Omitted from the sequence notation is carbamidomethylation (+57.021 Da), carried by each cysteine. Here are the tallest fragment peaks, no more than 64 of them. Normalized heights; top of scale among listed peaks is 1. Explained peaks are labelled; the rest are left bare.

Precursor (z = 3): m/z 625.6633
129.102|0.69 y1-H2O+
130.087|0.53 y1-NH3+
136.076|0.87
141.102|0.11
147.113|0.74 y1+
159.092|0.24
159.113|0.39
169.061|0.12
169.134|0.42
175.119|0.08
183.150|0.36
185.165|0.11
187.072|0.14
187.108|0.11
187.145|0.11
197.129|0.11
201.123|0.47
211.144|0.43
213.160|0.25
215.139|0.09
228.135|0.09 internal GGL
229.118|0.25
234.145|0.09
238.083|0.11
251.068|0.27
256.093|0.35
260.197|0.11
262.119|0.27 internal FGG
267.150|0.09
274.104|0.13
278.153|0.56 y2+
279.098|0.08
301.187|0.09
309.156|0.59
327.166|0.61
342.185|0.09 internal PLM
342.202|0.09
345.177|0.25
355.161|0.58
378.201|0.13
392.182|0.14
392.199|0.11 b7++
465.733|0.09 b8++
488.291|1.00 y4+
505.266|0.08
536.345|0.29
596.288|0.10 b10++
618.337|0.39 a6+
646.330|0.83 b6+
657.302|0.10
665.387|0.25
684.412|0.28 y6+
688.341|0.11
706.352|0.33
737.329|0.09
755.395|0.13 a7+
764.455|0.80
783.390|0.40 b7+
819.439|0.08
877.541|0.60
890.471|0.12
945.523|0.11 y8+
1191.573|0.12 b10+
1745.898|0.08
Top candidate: DRFGGLHFFNPVPLMK 0.90
Mods: none
Calculated mass: 1873.9661 Da
Error: +1.0 ppm
Bond coverage: 7 of 15
Stretches of unproven order: D1-L6, F9-N10, P11-V12, P13-L14

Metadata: Proteolysis was carried out with trypsin. The experiment used Q Exactive as its mass spectrometer.